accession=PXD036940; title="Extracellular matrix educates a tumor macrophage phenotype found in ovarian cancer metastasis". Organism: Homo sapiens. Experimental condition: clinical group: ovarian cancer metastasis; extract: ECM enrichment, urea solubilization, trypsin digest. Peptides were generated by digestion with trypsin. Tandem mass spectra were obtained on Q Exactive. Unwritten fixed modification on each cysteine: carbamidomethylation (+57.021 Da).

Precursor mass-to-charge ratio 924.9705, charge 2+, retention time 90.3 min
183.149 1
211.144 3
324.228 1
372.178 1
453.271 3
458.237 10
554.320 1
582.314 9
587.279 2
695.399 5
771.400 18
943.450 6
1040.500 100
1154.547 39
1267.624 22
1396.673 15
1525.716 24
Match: PLIEELNPGDALEPEGR 0.99
Share of listed intensity explained: 100% | Protein match: Cartilage acidic protein 1 (CRTAC1, Q9NQ79) | Observed mass: 1847.926 Da | Peptide ends: one end was not made by the enzyme | Residues the ladder does not order: P1-L2, G9-D10, A11-L12, P14-R17
Labelled peaks:
mz,ion
1040.500,y10
1154.547,y11
1525.716,y14
1267.624,y12
771.400,y7
1396.673,y13
458.237,y4
582.314,b5
943.450,y9
695.399,b6
211.144,b2
453.271,b4
587.279,y5
183.149,a2
324.228,b3
554.320,a5
372.178,int(IEE)